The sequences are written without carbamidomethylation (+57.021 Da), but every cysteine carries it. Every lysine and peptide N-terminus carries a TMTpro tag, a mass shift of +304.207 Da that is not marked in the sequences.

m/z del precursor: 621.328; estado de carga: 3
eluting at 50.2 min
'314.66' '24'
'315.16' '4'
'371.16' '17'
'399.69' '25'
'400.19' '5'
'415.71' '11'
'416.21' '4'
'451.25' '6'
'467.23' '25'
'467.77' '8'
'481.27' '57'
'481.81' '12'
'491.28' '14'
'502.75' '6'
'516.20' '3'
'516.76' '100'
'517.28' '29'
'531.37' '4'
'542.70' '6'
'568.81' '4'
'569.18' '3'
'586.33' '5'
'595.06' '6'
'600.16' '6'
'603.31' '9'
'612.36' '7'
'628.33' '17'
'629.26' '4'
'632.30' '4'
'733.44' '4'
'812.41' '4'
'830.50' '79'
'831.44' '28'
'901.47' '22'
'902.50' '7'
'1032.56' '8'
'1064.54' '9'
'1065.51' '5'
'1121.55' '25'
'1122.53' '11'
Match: GEHLGYAPTTEAVGR (near certain)
PTMs: only the fixed ones; Explained intensity: 77%; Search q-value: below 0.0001; Protein: Putative membrane protein (KY5_6123c, A0A291QHF5); Position in protein: 163-177; Neutral mass: 1860.962 Da
Identified fragments: 314.66 = b3(2+); 371.16 = b4(2+); 399.69 = b5(2+); 415.71 = y8(2+); 451.25 = y9(2+); 481.27 = b6(2+); 491.28 = b2; 516.76 = b7(2+); 531.37 = y5; 628.33 = b3; 629.26 = b3+i; 632.30 = y6; 733.44 = y7; 812.41 = y8-H2O; 830.50 = y8; 831.44 = y8+i; 901.47 = y9; 902.50 = y9+i; 1032.56 = b7; 1064.54 = y10; 1065.51 = y10+i; 1121.55 = y11; 1122.53 = y11+i

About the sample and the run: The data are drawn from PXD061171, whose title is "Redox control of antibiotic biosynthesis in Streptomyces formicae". Sampled organism(s): Streptomyces formicae. enzyme=trypsin. Instrument: Orbitrap Eclipse; fragmentation: CID. The fragment scans are low resolution (about ±0.5 m/z).